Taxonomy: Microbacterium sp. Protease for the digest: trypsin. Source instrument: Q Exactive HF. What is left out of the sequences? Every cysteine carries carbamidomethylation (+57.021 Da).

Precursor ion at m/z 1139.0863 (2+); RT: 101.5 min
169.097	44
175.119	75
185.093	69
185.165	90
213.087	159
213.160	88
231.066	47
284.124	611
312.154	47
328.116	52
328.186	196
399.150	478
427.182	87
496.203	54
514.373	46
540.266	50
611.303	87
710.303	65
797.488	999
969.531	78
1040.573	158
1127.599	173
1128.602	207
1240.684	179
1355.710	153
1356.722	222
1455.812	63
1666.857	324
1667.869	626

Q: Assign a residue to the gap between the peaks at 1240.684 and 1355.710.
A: The gap equals 115.026 and corresponds to aspartate (D), which has a residue mass of 115.027.

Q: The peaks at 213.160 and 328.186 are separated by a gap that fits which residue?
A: With a residue mass of 115.027, aspartate (D) matches the gap of 115.026.

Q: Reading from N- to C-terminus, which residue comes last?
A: Arginine, R.

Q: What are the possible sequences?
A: IVDPADPDVDLSAGDPGELLLR
Assignment confidence: confident, 99%

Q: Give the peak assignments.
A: 797.488 [y7]; 1667.869 [y16 13C]; 284.124 [internal DPA]; 399.150 [internal DPAD]; 1666.857 [y16]; 1356.722 [y13 13C]; 1128.602 [y11 13C]; 328.186 [b3]; 1240.684 [y12]; 1127.599 [y11]; 213.087 [internal DP]; 1040.573 [y10]; 1355.710 [y13]; 185.165 [a2]; 213.160 [b2]; 611.303 [b6]; 427.182 [internal DPDV]; 969.531 [y9]; 175.119 [y1]; 185.093 [internal DP-CO]; 496.203 [internal PADPD]; 328.116 [internal DPD]; 540.266 [internal PDVDL]; 312.154 [internal VDP]; 514.373 [y4]; 169.097 [internal PA]

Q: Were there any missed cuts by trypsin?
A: None present.

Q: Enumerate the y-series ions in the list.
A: y1, y4, y7, y9, y10, y11, y12, y13 and y16.

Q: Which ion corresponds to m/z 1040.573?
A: m/z 1040.573 is identified as y10, representing the last 10 residues (AGDPGELLLR), charge 1+.

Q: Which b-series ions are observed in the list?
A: b2, b3 and b6.